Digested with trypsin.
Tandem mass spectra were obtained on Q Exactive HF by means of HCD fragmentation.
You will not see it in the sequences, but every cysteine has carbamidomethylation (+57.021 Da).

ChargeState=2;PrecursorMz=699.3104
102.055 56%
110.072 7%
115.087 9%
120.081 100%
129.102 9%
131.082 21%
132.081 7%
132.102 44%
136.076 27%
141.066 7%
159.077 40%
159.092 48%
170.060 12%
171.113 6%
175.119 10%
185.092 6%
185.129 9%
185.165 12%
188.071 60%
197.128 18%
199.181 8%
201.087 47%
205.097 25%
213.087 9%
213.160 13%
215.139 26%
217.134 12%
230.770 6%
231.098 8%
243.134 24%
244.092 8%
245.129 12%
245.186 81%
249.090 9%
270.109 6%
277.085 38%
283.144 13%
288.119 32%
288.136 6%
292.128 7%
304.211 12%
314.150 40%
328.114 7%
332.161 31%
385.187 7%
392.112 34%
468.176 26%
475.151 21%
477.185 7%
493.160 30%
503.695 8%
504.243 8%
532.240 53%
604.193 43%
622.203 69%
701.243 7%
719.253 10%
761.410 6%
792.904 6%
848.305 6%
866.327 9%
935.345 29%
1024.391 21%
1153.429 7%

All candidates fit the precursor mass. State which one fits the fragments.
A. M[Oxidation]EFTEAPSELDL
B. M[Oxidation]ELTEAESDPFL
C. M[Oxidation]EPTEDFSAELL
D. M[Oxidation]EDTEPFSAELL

M[Oxidation]EDTEPFSAELL, labeled D.

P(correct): 99%
Fragment annotation: 132.102 is y1 | 245.186 is y2 | 277.085 is b2 | 392.112 is b3 | 493.160 is b4 | 622.203 is b5 | 719.253 is b6 | 866.327 is b7 | 1024.391 is b9 | 1153.429 is b10 | 213.087 is b2-CH4SO | 328.114 is b3-CH4SO | 475.151 is b4-H2O | 604.193 is b5-H2O | 701.243 is b6-H2O | 935.345 is b8-H2O | 249.090 is a2 | 131.082 is internal SA-CO | 141.066 is internal SA-H2O | 159.077 is internal SA | 201.087 is internal AE | 215.139 is internal EL-CO | 217.134 is internal PF-CO | 231.098 is internal TE | 243.134 is internal EL | 245.129 is internal PF | 270.109 is internal SAE-H2O | 288.119 is internal SAE | 314.150 is internal PFS-H2O | 332.161 is internal PFS | 532.240 is internal PFSAE | 102.055 is immonium E | 120.081 is immonium F